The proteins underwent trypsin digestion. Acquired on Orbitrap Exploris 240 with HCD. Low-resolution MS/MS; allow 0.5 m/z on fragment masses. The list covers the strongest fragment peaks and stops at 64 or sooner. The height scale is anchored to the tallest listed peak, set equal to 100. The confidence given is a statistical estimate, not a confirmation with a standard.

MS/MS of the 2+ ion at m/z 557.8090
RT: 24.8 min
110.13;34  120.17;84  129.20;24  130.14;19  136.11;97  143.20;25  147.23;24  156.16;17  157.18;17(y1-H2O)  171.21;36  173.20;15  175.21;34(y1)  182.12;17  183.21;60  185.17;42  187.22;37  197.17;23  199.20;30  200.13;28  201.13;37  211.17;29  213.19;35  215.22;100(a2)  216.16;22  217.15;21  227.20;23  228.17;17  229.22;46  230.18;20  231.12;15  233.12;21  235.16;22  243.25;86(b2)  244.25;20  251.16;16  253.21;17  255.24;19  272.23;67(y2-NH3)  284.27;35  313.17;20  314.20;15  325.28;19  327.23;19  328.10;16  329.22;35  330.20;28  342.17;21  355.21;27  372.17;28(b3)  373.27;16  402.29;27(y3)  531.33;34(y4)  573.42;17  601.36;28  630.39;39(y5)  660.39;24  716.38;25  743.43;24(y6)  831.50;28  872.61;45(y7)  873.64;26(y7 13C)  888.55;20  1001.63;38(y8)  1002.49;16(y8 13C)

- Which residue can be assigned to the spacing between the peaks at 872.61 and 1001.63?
  The difference is 129.02, which corresponds to glutamate (E), residue mass 129.04.

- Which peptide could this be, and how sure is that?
  LEELVEINR [0.99]

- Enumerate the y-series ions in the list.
  y1, y3, y4, y5, y6, y7 and y8.

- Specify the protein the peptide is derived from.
  Ribosome-recycling factor, mitochondrial (LOC411482, A0A7M7L6D9), residues 116 to 124.

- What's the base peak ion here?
  m/z 215.22 is a2: the first 2 residues (LE), charge 1+, minus CO.

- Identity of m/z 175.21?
  For m/z 175.21, the assignment is y1: the last residue (R), charge 1+.